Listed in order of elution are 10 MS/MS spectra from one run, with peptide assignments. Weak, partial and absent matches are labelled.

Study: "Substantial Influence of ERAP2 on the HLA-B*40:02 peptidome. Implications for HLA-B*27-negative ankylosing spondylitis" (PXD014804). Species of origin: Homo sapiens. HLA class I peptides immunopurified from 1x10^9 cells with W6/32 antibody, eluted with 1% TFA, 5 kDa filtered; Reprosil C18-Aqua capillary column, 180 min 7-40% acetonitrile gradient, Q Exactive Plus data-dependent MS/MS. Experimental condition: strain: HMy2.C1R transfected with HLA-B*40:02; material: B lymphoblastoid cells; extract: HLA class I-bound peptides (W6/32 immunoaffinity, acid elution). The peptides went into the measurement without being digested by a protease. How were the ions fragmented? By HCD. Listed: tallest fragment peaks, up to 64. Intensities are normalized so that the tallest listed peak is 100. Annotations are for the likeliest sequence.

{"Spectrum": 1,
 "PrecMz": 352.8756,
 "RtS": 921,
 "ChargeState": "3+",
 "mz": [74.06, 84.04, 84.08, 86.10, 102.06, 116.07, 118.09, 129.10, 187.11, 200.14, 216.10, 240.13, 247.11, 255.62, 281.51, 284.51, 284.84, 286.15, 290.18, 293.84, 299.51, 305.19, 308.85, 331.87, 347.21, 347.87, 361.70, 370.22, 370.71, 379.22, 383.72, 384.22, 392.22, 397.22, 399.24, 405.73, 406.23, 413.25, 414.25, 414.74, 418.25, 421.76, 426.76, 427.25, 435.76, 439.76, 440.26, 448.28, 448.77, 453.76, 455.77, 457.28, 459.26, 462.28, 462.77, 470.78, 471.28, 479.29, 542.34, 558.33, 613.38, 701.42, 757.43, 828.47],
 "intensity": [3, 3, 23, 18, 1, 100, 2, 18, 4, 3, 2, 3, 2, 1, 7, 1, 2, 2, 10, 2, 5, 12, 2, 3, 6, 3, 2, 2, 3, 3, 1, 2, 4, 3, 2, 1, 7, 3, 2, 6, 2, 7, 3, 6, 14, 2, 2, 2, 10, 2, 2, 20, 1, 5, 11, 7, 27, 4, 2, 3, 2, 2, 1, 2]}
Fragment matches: y1+ = 116.07, y2+ = 187.11, b2+ = 286.15, b3+ = 414.25, b4+ = 542.34, b6+ = 757.43, b6++ = 379.22, b7++ = 435.76, b8++ = 471.28, b3-NH3+ = 397.22, b6-H2O++ = 370.22, b6-NH3++ = 370.71, b7-H2O++ = 426.76, b7-NH3++ = 427.25, b8-H2O++ = 462.28, b8-NH3++ = 462.77, TN internal = 216.10, immonium T = 74.06, immonium E-H2O = 84.04, immonium K-NH3 = 84.08, immonium L/I = 86.10, immonium E = 102.06
Best hit: REKKTNLAP [90%]
Modifications: none; Error: -3.6 ppm

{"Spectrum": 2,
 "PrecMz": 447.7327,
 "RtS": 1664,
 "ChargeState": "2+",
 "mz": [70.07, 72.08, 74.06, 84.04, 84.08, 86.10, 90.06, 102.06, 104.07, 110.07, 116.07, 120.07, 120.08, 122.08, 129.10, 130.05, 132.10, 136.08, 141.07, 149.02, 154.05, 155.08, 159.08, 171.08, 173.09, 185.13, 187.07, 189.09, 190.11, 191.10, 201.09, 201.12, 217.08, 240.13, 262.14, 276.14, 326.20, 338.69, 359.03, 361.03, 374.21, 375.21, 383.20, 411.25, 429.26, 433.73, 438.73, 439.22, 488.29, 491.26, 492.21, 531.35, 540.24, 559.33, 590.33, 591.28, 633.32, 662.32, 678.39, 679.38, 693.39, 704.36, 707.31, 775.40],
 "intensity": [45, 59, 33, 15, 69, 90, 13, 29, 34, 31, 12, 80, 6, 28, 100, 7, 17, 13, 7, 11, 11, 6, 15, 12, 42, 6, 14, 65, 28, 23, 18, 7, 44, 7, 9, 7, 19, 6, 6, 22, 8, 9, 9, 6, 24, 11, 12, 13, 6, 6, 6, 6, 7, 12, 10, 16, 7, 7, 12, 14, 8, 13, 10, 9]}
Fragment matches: y1+ = 120.07, y2+ = 191.10, y5+ = 531.35, y6+ = 678.39, b2+ = 217.08, b4+ = 492.21, b5+ = 591.28, b6+ = 704.36, b7+ = 775.40, y1-H2O+ = 102.06, y2-H2O+ = 173.09, a2+ = 189.09, precursor-H2O++ = 438.73, precursor-NH3++ = 439.22, M[Oxidation]KV internal = 375.21, M[Oxidation]KVL internal = 488.29, immonium V = 72.08, immonium T = 74.06, immonium E-H2O = 84.04, immonium K-NH3 = 84.08, immonium L/I = 86.10
Best hit: SEM[Oxidation]KVLAT [90%]
Modifications: oxidation on M3; Error: -2.2 ppm

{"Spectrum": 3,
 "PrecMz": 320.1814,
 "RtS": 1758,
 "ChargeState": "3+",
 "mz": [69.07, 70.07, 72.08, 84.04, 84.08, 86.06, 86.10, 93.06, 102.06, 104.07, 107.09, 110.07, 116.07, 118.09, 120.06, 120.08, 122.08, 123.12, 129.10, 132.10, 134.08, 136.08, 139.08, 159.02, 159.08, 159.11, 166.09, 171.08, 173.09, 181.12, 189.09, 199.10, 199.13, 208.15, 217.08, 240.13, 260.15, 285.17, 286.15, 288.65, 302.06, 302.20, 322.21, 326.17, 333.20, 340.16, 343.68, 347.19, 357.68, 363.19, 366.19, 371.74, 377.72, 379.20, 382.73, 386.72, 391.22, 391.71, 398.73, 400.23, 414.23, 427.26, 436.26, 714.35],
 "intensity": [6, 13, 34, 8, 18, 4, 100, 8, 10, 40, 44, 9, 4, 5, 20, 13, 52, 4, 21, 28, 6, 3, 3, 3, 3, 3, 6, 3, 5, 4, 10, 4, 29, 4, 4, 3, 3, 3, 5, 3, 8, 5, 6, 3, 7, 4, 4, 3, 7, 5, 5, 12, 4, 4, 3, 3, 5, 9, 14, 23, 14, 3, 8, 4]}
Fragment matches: y1+ = 132.10, b2+ = 286.15, b6+ = 714.35, b6++ = 357.68, b7++ = 414.23, immonium E-H2O = 84.04, immonium K-NH3 = 84.08, immonium L/I = 86.10, immonium E = 102.06
Best hit: REKGNEIL [30%]

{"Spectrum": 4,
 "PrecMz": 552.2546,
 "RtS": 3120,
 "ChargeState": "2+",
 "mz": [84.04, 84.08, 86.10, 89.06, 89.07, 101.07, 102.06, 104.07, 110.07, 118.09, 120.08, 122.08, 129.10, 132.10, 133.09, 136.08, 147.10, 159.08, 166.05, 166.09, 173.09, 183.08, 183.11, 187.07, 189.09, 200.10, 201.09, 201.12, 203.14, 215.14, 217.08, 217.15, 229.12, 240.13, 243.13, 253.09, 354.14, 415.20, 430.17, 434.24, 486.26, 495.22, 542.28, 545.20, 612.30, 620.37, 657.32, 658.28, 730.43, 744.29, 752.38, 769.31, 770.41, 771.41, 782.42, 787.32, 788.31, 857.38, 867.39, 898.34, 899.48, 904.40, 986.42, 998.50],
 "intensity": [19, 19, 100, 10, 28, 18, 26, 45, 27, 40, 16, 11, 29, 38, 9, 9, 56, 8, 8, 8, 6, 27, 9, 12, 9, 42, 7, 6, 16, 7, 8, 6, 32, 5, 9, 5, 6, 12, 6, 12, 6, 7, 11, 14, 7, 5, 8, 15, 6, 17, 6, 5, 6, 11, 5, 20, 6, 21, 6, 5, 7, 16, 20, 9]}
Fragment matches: y1+ = 118.09, y5+ = 612.30, y7+ = 904.40, b2+ = 200.10, b6+ = 744.29, b7+ = 857.38, b8+ = 986.42, y2-H2O+ = 229.12, b2-NH3+ = 183.08, YEH internal = 430.17, EHDL internal = 495.22, YEHD internal = 545.20, immonium E-H2O = 84.04, immonium L/I = 86.10, immonium Q = 101.07, immonium E = 102.06, immonium H = 110.07, immonium Y = 136.08
Best hit: AQYEHDLEV [85%]
Modifications: none; Error: +1.4 ppm

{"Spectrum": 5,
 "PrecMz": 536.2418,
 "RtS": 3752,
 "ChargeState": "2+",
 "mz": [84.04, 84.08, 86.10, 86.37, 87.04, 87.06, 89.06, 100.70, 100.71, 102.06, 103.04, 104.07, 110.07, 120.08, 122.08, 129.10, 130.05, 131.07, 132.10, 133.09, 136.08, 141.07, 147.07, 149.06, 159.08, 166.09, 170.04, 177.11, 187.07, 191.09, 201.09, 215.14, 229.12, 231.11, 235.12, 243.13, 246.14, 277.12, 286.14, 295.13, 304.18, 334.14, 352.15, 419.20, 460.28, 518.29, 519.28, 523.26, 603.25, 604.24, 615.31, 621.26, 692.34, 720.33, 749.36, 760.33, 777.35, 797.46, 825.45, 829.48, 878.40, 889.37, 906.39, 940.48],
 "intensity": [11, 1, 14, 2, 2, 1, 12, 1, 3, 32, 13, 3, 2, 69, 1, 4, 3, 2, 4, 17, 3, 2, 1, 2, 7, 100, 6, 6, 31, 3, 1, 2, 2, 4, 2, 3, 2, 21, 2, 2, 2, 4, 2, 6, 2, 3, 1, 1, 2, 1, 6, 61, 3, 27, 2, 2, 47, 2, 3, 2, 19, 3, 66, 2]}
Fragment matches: y1+ = 166.09, y2+ = 295.13, y3+ = 352.15, b2+ = 304.18, b3+ = 419.20, b5+ = 621.26, b6+ = 720.33, b7+ = 777.35, b8+ = 906.39, y2-H2O+ = 277.12, y3-H2O+ = 334.14, b5-H2O+ = 603.25, b7-NH3+ = 760.33, b8-NH3+ = 889.37, a6+ = 692.34, a7+ = 749.36, a8+ = 878.40, GE-CO internal = 159.08, GE internal = 187.07, VGE internal = 286.14, immonium E-H2O = 84.04, immonium E = 102.06, immonium F = 120.08
Best hit: RFDSDVGEF [95%]
Modifications: none; Error: +2.0 ppm

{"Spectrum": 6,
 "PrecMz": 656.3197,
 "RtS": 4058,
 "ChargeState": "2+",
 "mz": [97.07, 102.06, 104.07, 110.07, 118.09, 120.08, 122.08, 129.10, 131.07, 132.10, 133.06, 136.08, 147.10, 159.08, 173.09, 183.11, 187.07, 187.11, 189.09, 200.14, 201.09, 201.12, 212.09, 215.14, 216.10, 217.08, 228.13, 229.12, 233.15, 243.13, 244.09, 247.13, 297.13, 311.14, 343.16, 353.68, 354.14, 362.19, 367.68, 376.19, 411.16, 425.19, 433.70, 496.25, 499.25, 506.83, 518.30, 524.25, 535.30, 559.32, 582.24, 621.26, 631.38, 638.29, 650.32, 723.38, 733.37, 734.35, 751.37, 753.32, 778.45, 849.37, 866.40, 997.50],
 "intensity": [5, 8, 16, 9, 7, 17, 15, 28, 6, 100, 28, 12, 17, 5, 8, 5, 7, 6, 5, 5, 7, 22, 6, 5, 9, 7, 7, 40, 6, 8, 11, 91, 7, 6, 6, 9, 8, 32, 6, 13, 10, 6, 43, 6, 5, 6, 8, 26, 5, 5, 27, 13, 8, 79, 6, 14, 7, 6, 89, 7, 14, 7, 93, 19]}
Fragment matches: nothing assigned
Best hit: unidentified

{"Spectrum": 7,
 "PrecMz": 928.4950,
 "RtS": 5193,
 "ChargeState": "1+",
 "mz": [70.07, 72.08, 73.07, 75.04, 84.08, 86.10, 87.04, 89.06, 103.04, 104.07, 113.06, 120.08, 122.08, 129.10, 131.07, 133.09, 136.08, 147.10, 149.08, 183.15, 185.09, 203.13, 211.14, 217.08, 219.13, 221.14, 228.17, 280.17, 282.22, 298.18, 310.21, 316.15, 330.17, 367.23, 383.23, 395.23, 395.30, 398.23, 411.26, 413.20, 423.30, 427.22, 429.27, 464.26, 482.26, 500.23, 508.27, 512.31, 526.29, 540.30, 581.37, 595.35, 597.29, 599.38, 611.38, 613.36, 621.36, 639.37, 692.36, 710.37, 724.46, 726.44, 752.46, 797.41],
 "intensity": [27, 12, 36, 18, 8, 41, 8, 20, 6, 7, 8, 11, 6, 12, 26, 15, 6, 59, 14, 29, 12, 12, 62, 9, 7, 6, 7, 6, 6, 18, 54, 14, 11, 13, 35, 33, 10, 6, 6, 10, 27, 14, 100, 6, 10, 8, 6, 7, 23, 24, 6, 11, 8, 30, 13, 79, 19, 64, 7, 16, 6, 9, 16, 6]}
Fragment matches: y2+ = 219.13, y4+ = 429.27, y6+ = 613.36, y7+ = 726.44, b3+ = 316.15, b4+ = 413.20, b5+ = 500.23, b6+ = 597.29, b7+ = 710.37, b8+ = 797.41, y4-H2O+ = 411.26, y6-H2O+ = 595.35, b7-H2O+ = 692.36, LPS-H2O internal = 280.17, LPS internal = 298.18, LPSP internal = 395.23, PSPIS internal = 482.26, immonium P = 70.07, immonium L/I = 86.10
Best hit: SDLPSPISL [95%]
Modifications: none; Error: -3.9 ppm

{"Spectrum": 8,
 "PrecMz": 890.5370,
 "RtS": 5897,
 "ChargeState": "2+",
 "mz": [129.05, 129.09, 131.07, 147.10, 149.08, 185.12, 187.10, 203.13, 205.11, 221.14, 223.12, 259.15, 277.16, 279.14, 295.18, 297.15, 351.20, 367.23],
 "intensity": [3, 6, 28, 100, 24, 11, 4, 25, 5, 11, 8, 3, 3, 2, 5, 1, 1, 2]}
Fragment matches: nothing assigned
Best hit: not identified

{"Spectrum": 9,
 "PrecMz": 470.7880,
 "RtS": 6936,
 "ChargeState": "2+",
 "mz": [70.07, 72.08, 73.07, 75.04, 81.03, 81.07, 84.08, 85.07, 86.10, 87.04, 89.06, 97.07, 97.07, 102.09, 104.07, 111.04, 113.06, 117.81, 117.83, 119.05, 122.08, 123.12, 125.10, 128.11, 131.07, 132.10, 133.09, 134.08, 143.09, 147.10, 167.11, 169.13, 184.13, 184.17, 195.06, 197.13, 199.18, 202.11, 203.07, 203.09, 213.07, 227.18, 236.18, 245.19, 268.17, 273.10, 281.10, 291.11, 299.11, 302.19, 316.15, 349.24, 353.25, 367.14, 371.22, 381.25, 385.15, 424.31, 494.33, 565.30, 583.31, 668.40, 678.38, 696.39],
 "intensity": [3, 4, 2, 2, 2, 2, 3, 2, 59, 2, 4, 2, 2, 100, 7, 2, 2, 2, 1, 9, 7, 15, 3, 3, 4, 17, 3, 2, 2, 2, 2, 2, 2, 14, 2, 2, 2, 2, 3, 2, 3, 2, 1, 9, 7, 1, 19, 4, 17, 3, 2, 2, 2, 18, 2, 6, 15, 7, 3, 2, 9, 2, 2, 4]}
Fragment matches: y1+ = 132.10, y2+ = 245.19, b2+ = 203.07, b3+ = 316.15, b6+ = 583.31, b7+ = 696.39, y2-H2O+ = 227.18, b6-H2O+ = 565.30, b7-H2O+ = 678.38, a7+ = 668.40, PVA internal = 268.17, LPVA internal = 381.25, PVALL internal = 494.33, immonium P = 70.07, immonium V = 72.08, immonium L/I = 86.10
Best hit: SDLPVALLL [85%] or IPLGDSLLL [5%]
The fragments do not clearly separate these candidates.
Modifications: none; Error: -2.8 ppm

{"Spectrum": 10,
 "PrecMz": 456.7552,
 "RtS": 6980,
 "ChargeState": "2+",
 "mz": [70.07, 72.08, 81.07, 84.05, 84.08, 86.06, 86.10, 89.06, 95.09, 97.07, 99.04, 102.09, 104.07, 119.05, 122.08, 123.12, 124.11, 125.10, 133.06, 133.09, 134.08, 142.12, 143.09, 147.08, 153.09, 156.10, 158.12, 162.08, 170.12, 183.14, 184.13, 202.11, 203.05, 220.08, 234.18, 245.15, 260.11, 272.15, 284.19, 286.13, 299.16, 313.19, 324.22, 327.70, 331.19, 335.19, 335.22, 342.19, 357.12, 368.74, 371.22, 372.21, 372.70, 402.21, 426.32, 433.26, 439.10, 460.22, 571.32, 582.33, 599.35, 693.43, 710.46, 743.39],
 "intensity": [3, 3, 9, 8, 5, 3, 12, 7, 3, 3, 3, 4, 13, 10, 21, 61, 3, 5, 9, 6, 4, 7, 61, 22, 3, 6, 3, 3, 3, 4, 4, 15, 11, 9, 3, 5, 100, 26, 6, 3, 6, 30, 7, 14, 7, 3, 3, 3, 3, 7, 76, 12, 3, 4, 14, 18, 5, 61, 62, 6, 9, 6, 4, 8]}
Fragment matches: nothing assigned
Best hit: not identified